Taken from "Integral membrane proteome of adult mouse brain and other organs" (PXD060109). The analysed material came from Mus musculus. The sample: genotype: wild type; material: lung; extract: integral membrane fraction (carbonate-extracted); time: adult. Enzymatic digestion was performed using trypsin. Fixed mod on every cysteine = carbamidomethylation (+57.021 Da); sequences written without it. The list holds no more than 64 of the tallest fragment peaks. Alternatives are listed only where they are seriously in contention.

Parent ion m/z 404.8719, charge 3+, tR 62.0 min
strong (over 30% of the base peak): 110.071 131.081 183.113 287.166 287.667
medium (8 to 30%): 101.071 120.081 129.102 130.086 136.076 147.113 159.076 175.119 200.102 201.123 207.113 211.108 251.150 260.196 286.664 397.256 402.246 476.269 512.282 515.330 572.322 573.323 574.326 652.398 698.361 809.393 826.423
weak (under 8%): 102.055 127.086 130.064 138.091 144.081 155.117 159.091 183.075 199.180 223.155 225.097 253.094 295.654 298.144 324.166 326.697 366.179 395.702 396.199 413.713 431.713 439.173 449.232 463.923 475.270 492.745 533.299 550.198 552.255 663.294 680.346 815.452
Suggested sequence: EVSAQWDHLK
Confidence in the match: 0.99
Modifications: none; Mass error: +0.3 ppm; Intensity explained: 34%; Cleavages seen: 8 of 9; Protein match: Spectrin beta chain, erythrocytic (Sptb, P15508); Location: 712-721; Measured neutral mass: 1211.594 Da; Residues the ladder does not order: E1-V2
Ion assignments: 101.071 = immonium Q; 102.055 = a1; 110.071 = immonium H; 129.102 = y1-H2O; 130.086 = y1-NH3; 147.113 = y1; 159.091 = immonium W; 201.123 = a2; 211.108 = b2-H2O; 260.196 = y2; 366.179 = internal DHL; 397.256 = y3; 413.713 = y6++; 439.173 = internal WDH; 449.232 = y7++; 492.745 = y8++; 512.282 = y4; 552.255 = internal WDHL; 680.346 = y5-H2O; 698.361 = y5; 809.393 = y6-NH3; 826.423 = y6